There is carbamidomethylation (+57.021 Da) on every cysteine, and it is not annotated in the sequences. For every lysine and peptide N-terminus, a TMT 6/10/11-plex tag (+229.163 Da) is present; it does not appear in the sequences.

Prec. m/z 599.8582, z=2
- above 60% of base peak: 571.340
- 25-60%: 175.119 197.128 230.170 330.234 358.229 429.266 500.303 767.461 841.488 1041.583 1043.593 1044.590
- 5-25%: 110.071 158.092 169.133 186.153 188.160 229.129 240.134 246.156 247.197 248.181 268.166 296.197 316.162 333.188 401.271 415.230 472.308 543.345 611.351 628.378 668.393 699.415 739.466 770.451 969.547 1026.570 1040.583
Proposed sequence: QAAAPVVSAR (0.99)
Molecular formula: C49[13C]4H92N15[15N]O15; Theoretical neutral mass: 1197.7033 Da; Bond coverage: 9 of 9; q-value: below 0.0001; Source protein: WD repeat-containing protein 7 (Wdr7, Q920I9); Location: 949-958; Species: Mus musculus
Peak assignments:
| m/z | ion |
|---|---|
| 158.092 | y1-NH3 |
| 169.133 | int. PV-CO |
| 175.119 | y1 |
| 197.128 | int. PV |
| 229.129 | y2-NH3 |
| 230.170 | whole tag |
| 240.134 | int. AAP |
| 246.156 | y2 |
| 268.166 | int. APV |
| 296.197 | int. PVV |
| 316.162 | y3-NH3 |
| 330.234 | a1 |
| 333.188 | y3 |
| 358.229 | b1 |
| 401.271 | a2 |
| 415.230 | y4-NH3 |
| 429.266 | b2 |
| 472.308 | a3 |
| 500.303 | b3 |
| 543.345 | a4 |
| 571.340 | b4 |
| 611.351 | y6-NH3 |
| 628.378 | y6 |
| 668.393 | b5 |
| 699.415 | y7 |
| 739.466 | a6 |
| 767.461 | b6 |
| 770.451 | y8 |
| 841.488 | y9 |

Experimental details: Sample species: Mus musculus. Recorded for this sample: strain: C57BL/6J background; material: hippocampus; time: postnatal day 20; extract: total proteome (phospho-enrichment flow-through), high-pH reversed-phase fraction; tmt mix: 5 control and 5 Ndr1/2 double knockout hippocampi; fraction: high-pH fraction 4. Digestion: trypsin. Recorded with HCD fragmentation (instrument: Orbitrap Eclipse).